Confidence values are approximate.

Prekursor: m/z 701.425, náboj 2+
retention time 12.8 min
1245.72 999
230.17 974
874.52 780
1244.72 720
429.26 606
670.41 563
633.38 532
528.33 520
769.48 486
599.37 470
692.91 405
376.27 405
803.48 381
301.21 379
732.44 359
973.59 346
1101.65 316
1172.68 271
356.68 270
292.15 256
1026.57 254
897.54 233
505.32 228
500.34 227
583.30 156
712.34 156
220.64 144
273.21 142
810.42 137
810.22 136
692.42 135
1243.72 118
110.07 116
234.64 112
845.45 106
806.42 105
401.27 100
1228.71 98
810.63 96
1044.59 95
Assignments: y1 (376.27) | y2 (505.32) | y3 (633.38) | y4 (732.44) | y5 (803.48) | y6 (874.52) | y7 (973.59) | y8 (1101.65) | b1 (301.21) | b2 (429.26) | b3 (528.33) | b4 (599.37) | b5 (670.41) | b6 (769.48) | b7 (897.54) | b8 (1026.57) | a1 (273.21) | a2 (401.27) | a3 (500.34) | prec-H2O++ (692.42) | prec-NH3++ (692.91) | intact tag (230.17)
Best candidate: [+229.1629]-AQVAAVQEK[+229.1629]
How sure: 99%
PTMs: a TMT 6/10/11-plex tag on the N-terminus and a TMT 6/10/11-plex tag on K9
Calculated monoisotopic mass: 1400.8393 Da
Matched intensity: 68%
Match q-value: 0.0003
Protein: Uncharacterized protein (CTHT_0043130, G0SAQ6)
Residues: 440-448
Protein's organism: Chaetomium thermophilum
Order taken from the database: none

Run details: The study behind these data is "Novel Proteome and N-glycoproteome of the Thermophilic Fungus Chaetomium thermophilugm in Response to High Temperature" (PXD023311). Sample source (organism): Thermochaetoides thermophila. Recorded for this sample: strain: CGMCC 3.17990; material: mycelium; medium: CCM medium; time: 3 days growth; temperature: 30, 50 and 55 °C mixed in one TMT set; fraction: 1. Proteolytic enzyme: trypsin. Note that the data were acquired on Q Exactive Plus with HCD fragmentation.